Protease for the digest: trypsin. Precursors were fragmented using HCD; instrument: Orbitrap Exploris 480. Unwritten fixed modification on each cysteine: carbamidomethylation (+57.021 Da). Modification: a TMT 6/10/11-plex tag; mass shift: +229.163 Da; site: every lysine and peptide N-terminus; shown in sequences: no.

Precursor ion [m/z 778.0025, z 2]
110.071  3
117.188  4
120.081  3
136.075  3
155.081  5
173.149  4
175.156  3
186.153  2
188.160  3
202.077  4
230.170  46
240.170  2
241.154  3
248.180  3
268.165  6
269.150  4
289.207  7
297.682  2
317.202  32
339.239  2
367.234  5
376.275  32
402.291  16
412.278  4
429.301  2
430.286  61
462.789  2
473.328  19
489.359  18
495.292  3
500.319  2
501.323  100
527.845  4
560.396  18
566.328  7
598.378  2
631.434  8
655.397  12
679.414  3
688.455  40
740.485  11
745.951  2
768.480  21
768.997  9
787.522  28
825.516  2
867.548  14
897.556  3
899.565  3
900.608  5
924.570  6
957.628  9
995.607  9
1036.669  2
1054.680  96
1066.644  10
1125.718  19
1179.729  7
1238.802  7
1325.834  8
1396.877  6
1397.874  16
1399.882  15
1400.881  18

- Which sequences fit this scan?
  SLAPGIVGAALK, very strong

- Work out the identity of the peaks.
  376.28 is y1, 489.36 is y2, 560.40 is y3, 631.43 is y4, 688.46 is y5, 787.52 is y6, 900.61 is y7, 957.63 is y8, 1054.68 is y9, 527.85 is y9^2+, 1125.72 is y10, 1238.80 is y11, 317.20 is b1, 430.29 is b2, 501.32 is b3, 598.38 is b4, 655.40 is b5, 768.48 is b6, 867.55 is b7, 924.57 is b8, 995.61 is b9, 1066.64 is b10, 1179.73 is b11, 412.28 is b2-H2O, 289.21 is a1, 402.29 is a2, 473.33 is a3, 740.49 is a6, 769.00 is precursor-H2O^2+, 155.08 is int(PG), 268.17 is int(PGI), 367.23 is int(PGIV), 495.29 is int(PGIVGA), 230.17 is whole tag

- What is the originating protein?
  2-amino-3-ketobutyrate coenzyme A ligase (kbl, A0A0N1KTB3, Chryseobacterium indologenes), residues 276 to 287; it is shared, with other genes numbering 1.